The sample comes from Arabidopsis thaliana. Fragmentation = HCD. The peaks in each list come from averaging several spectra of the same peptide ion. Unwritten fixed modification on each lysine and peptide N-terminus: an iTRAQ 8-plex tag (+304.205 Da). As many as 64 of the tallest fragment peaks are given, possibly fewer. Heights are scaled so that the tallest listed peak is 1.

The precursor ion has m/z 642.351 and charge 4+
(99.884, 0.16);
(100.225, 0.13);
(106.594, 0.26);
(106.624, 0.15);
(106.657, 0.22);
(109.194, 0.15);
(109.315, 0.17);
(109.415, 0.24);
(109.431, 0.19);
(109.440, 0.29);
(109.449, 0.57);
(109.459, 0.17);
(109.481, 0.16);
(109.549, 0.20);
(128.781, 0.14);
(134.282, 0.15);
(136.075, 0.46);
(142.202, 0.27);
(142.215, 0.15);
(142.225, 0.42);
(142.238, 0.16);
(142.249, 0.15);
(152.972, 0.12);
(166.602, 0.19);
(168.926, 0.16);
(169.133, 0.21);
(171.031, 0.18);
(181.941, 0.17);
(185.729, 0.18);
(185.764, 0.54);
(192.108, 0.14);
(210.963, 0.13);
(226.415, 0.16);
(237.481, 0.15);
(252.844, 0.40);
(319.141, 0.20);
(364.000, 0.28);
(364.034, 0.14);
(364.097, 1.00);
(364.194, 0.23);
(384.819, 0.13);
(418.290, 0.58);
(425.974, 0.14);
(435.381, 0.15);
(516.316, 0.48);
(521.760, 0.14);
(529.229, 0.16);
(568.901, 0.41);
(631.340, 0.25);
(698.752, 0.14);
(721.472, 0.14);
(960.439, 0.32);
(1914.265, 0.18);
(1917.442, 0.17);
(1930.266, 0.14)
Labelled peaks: 516.316 y4 | 631.340 y5 +D | 418.290 b1 +I | 960.439 y18-NH3 2+ | 136.075 Imm-Y
Plausible peptides: {"IVLDGYNAPVTAGNFVDLVER": "tentative"}